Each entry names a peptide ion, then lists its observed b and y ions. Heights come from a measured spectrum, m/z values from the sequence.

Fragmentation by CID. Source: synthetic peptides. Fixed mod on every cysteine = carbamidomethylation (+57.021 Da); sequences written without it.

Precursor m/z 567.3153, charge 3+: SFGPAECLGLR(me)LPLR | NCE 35
733.419   100.0 [y13^2+]
704.908   20.0 [y12^2+]
235.108   7.0 [b2]
556.342   5.0 [y9^2+]
620.863   5.0 [y10^2+]
656.382   4.0 [y11^2+]
292.129   3.0 [b3]

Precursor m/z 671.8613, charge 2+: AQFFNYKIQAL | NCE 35
606.314   100.0 [b10^2+]
1143.620   65.0 [y9]
572.377   53.0 [y5]
570.795   52.0 [b9^2+]
1140.584   50.0 [b9]
996.551   48.0 [y8]
1012.525   48.0 [b8]
771.346   42.0 [b6]
849.483   36.0 [y7]
347.171   29.0 [b3]
735.440   27.0 [y6]
608.283   16.0 [b5]
200.103   15.0 [b2]
444.282   15.0 [y4]
899.441   15.0 [b7]
494.240   14.0 [b4]
506.766   11.0 [b8^2+]
203.139   10.0 [y2]
331.198   9.0 [y3]
636.343   9.0 [y10^2+]
286.692   2.0 [y5^2+]
498.779   1.0 [y8^2+]

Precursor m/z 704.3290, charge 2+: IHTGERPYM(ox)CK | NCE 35
1157.508   100.0 [y9]
647.787   88.0 [y10^2+]
251.150   78.0 [b2]
694.363   73.0 [b6]
631.276   51.0 [b10^2+]
1056.460   44.0 [y8]
579.258   43.0 [y9^2+]
870.396   37.0 [y6]
617.242   33.0 [y4]
352.198   25.0 [b3]
1101.515   22.0 [b9]
307.143   20.0 [y2]
954.479   20.0 [b8]
538.262   16.0 [b5]
454.179   10.0 [y3]
714.295   9.0 [y5]
999.439   4.0 [y7]
409.219   3.0 [b4]
477.743   3.0 [b8^2+]
357.651   2.0 [y5^2+]
347.685   1.0 [b6^2+]
435.702   1.0 [y6^2+]
1261.545   1.0 [b10]

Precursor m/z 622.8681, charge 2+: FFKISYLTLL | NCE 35
557.321   100.0 [b9^2+]
1000.550   81.2 [b8]
899.503   56.2 [b7]
423.239   46.9 [b3]
950.592   35.9 [y8]
500.779   32.8 [b8^2+]
786.419   25.0 [b6]
245.186   20.3 [y2]
459.318   20.3 [y4]
536.323   20.3 [b4]
1113.634   20.3 [b9]
346.234   17.2 [y3]
822.497   15.6 [y7]
295.144   12.5 [b2]
709.413   6.2 [y6]
450.255   3.1 [b7^2+]
475.800   3.1 [y8^2+]
1097.661   1.6 [y9]

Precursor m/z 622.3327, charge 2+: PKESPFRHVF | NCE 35
539.793   100.0 [b9^2+]
889.468   13.0 [y7]
1018.510   13.0 [y8]
573.806   10.9 [y9^2+]
802.436   10.9 [y6]
490.259   8.7 [b8^2+]
226.155   6.5 [b2]
355.198   4.3 [b3]
842.452   4.3 [b7]
442.230   2.2 [b4]
979.511   2.2 [b8]

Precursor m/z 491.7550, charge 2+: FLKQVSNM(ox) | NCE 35
722.350   100.0 [y6]
616.382   61.0 [b5]
367.128   57.0 [y3]
261.160   29.0 [b2]
817.457   18.0 [b7]
703.414   17.0 [b6]
280.096   14.0 [y2]
594.255   14.0 [y5]
166.053   13.0 [y1]
466.197   9.0 [y4]
517.313   8.0 [b4]
389.255   7.0 [b3]
409.232   5.0 [b7^2+]
835.434   5.0 [y7]
418.221   2.0 [y7^2+]
361.679   1.0 [y6^2+]

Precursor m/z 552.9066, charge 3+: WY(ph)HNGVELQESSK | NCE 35
820.405   100.0 [y7]
691.362   59.0 [y6]
540.221   48.0 [b8^2+]
578.278   47.0 [y5]
419.158   35.0 [b6^2+]
483.679   33.0 [b7^2+]
410.706   31.0 [y7^2+]
450.219   28.0 [y4]
735.817   28.0 [y12^2+]
460.240   22.0 [y8^2+]
369.623   18.0 [b5^2+]
738.240   18.0 [b5]
346.185   16.0 [y6^2+]
837.308   16.0 [b6]
604.250   13.0 [b9^2+]
321.177   12.0 [y3]
488.751   11.0 [y9^2+]
919.473   11.0 [y8]
234.145   10.0 [y2]
966.351   10.0 [b7]
668.772   9.0 [b10^2+]
567.175   8.0 [b3]
545.772   7.0 [y10^2+]
614.302   7.0 [y11^2+]
289.643   6.0 [y5^2+]
712.288   6.0 [b11^2+]
755.804   6.0 [b12^2+]
341.113   5.0 [b4^2+]
430.116   5.0 [b2]
284.091   4.0 [b3^2+]
681.218   4.0 [b4]
976.495   4.0 [y9]
225.613   2.0 [y4^2+]
1079.435   2.0 [b8]

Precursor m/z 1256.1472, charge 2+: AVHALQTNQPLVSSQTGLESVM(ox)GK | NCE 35
963.501   100.0 [b9]
1548.794   94.0 [y15]
1239.589   91.1 [y12]
1272.706   53.7 [b12]
1152.557   28.4 [y11]
1173.637   26.9 [b11]
1338.657   23.9 [y13]
620.352   22.4 [b6]
836.418   22.4 [y8]
835.442   19.4 [b8]
937.466   19.4 [y9]
946.475   19.4 [y18^2+]
492.293   17.9 [b5]
1171.094   17.9 [y22^2+]
1891.943   17.9 [y18]
1676.852   16.4 [y16]
1790.895   14.9 [y17]
1975.024   14.9 [b19]
537.270   13.4 [y5]
1359.738   13.4 [b13]
721.399   11.9 [b7]
1845.982   11.9 [b18]
666.313   10.4 [y6]
1574.828   10.4 [b15]
1065.525   9.0 [y10]
1675.876   9.0 [b16]
379.209   6.0 [b4]
1102.565   6.0 [y21^2+]
1154.584   6.0 [b22^2+]
1220.629   6.0 [y23^2+]
1446.770   6.0 [b14]
1067.046   4.5 [y20^2+]
1183.094   4.5 [b23^2+]
1451.741   4.5 [y14]
450.238   3.0 [y4]
779.397   3.0 [y7]
838.930   3.0 [y16^2+]
1031.532   3.0 [b20^2+]
1060.553   3.0 [b10]
1081.066   3.0 [b21^2+]
1732.898   3.0 [b17]
774.901   1.5 [y15^2+]
895.951   1.5 [y17^2+]
988.016   1.5 [b19^2+]
1010.504   1.5 [y19^2+]